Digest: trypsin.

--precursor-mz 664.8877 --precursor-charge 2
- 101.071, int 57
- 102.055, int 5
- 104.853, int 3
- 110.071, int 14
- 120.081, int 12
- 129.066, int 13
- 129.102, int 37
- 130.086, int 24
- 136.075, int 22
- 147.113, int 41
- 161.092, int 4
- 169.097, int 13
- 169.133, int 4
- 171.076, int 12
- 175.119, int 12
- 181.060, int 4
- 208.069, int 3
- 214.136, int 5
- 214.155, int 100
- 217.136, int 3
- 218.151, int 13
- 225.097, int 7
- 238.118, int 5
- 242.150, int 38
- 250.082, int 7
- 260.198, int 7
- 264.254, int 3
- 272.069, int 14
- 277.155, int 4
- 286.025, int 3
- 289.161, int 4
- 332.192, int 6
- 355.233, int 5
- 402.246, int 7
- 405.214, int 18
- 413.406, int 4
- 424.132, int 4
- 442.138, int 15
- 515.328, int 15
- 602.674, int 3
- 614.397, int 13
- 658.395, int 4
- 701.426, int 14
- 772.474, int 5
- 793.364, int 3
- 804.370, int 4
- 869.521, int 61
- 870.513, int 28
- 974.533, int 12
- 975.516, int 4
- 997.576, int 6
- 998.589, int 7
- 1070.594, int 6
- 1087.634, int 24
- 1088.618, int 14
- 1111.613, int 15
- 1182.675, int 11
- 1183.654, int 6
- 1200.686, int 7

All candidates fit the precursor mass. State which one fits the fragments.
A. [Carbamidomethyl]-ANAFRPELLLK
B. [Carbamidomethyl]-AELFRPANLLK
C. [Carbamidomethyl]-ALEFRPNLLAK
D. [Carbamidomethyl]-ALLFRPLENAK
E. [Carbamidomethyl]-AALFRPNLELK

Chosen: D ([Carbamidomethyl]-ALLFRPLENAK). Number of matched b and y ions: 4 for A, 4 for B, 7 for C, 12 for D and 5 for E.

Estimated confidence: highly likely
Peaks accounted for: 101.071 a1 | 102.055 immonium E | 120.081 immonium F | 129.066 b1 | 129.102 y1-H2O | 130.086 y1-NH3 | 147.113 y1 | 214.155 a2 | 218.151 y2 | 242.150 b2 | 332.192 y3 | 355.233 b3 | 658.395 b5 | 974.533 y8 | 997.576 b8 | 1070.594 y9-NH3 | 1087.634 y9 | 1111.613 b9 | 1182.675 b10